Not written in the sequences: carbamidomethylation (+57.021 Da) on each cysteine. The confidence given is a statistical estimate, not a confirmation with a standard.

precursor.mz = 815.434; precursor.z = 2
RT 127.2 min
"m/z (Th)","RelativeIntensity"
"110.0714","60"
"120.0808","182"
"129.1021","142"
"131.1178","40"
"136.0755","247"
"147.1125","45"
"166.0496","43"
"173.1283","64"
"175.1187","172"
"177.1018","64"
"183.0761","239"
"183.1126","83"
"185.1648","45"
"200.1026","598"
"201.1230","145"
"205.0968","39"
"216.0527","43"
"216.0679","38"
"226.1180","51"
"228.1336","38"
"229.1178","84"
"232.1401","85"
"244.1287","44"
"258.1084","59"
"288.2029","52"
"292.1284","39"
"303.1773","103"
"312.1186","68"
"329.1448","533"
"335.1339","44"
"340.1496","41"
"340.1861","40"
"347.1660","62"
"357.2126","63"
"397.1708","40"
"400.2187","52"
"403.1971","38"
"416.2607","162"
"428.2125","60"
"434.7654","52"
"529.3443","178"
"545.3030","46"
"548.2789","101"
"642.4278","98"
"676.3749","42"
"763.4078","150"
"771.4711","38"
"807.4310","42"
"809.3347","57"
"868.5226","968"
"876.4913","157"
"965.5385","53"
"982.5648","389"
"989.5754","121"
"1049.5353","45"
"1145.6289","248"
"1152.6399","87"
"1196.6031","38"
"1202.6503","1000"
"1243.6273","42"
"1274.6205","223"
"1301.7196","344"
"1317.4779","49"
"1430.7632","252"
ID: AQEVGYNPEIILAGR (confidence 99%)
Mods: none
Formula: C72H116N20O23
Measured neutral mass: 1628.853 Da
Stretches of unproven order: A1-Q2
What each peak is: 175.1187 y1+; 232.1401 y2+; 303.1773 y3+; 416.2607 y4+; 529.3443 y5+; 642.4278 y6+; 771.4711 y7+; 868.5226 y8+; 434.7654 y8++; 982.5648 y9+; 1145.6289 y10+; 1202.6503 y11+; 1301.7196 y12+; 1430.7632 y13+; 200.1026 b2+; 329.1448 b3+; 428.2125 b4+; 965.5385 y9-NH3+; 183.0761 b2-NH3+; 312.1186 b3-NH3+; 1196.6031 b11-H2O+; 400.2187 a4+; 201.1230 int EV-CO; 229.1178 int EV; 258.1084 int QE; 335.1339 int GYN; 340.1861 int PEI; 136.0755 imm. Y

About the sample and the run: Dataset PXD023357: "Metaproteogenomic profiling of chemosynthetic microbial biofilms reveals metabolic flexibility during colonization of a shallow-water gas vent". Sample conditions: organism: microbial mat metagenome (Epsilon- and Gammaproteobacteria); material: filamentous microbial biofilm; setting: shallow-water marine gas vent, about 3 m depth; extract: total protein, Laemmli buffer and urea, in-gel trypsin digest; method: label-free nanoLC-MS/MS, C18, Q Exactive HF, data-dependent acquisition. The peptides result from digestion with trypsin.